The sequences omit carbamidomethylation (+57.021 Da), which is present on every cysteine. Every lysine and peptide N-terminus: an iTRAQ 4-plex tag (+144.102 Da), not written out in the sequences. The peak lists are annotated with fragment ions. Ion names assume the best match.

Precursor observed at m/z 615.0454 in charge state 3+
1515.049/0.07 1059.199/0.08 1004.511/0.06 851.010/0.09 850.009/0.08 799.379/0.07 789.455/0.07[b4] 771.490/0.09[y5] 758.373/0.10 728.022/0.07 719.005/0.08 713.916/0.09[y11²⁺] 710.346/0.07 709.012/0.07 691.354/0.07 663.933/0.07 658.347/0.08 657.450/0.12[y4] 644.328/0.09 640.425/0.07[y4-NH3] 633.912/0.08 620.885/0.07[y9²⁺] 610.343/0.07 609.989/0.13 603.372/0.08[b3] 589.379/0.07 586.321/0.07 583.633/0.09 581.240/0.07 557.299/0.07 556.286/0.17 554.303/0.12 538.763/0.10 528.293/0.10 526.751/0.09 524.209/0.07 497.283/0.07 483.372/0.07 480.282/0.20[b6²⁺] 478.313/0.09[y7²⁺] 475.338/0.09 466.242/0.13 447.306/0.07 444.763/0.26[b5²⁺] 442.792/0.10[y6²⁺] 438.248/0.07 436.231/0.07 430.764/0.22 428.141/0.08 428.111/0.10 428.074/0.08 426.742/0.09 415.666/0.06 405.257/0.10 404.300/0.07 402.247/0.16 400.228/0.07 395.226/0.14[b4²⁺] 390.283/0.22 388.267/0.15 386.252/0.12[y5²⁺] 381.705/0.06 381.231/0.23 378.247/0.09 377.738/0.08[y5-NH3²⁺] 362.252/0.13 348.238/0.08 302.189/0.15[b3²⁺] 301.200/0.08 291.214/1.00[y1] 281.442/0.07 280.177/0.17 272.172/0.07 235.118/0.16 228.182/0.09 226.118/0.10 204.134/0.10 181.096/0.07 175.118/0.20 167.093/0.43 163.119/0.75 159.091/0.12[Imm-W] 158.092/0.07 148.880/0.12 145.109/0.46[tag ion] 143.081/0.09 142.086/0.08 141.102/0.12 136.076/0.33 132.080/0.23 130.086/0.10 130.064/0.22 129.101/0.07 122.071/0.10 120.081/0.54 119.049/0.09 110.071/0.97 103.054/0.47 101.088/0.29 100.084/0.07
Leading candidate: KGEWVALNPLRK
Match probability: 0.98
Calculated mass: 1842.1205 Da | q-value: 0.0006 | Protein's organism: Homo sapiens

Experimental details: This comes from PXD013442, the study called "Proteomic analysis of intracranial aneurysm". Sample species: Homo sapiens. The study examines the proteomic basis of intracranial aneurysm formation, rupture and subsequent cerebral vasospasm. Pooled brain vessel tissue and serum from three patient subgroups with intracranial aneurysm and a control group without cerebrovascular disorder were compared by iTRAQ labelling, with each run holding all four groups. Sample details: material: brain vessel tissue; groups in itraq mix: control and three intracranial aneurysm subgroups (pooled). The proteins had been digested by trypsin. For these measurements the instrument was LTQ Orbitrap and fragmentation was done by HCD.